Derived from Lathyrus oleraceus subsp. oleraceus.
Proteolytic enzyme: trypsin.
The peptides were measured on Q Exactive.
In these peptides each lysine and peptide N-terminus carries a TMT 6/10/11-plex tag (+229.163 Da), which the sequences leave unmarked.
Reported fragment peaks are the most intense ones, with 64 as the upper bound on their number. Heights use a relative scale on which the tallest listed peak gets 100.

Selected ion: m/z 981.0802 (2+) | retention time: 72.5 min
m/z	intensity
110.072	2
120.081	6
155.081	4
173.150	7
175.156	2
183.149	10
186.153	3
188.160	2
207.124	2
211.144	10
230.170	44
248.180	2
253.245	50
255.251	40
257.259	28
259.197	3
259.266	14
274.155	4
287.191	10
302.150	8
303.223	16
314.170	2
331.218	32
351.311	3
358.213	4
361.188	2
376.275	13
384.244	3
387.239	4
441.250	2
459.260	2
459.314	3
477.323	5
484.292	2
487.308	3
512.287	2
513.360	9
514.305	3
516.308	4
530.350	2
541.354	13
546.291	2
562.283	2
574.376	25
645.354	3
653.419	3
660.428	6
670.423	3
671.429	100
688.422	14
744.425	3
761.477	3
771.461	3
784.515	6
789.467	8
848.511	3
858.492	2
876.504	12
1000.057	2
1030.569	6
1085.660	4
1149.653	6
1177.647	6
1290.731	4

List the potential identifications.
{"TPIFTSPGFLPPTK": 0.99}

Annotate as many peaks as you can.
- 376.275: y1
- 477.323: y2
- 574.376: y3
- 671.429: y4
- 784.515: y5
- 1085.660: y8
- 331.218: b1
- 541.354: b3
- 688.422: b4
- 789.467: b5
- 876.504: b6
- 1030.569: b8
- 1177.647: b9
- 1290.731: b10
- 459.314: y2-H2O
- 653.419: y4-H2O
- 771.461: b5-H2O
- 858.492: b6-H2O
- 303.223: a1
- 513.360: a3
- 660.428: a4
- 761.477: a5
- 848.511: a6
- 1149.653: a9
- 155.081: internal PG
- 183.149: internal PI-CO
- 211.144: internal PI
- 302.150: internal PGF
- 358.213: internal PIF
- 459.260: internal PIFT
- 512.287: internal PGFLP
- 546.291: internal PIFTS
- 120.081: immonium F
- 230.170: tag ion

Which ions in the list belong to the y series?
y1, y2, y3, y4, y5 and y8.

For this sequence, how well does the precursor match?
Expected m/z 981.0792; deviation +1.0 ppm.

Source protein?
Glucose-1-phosphate adenylyltransferase (agpl1, Q43819, Pisum sativum), residues 368 to 381 (other genes whose proteins hold it: 2).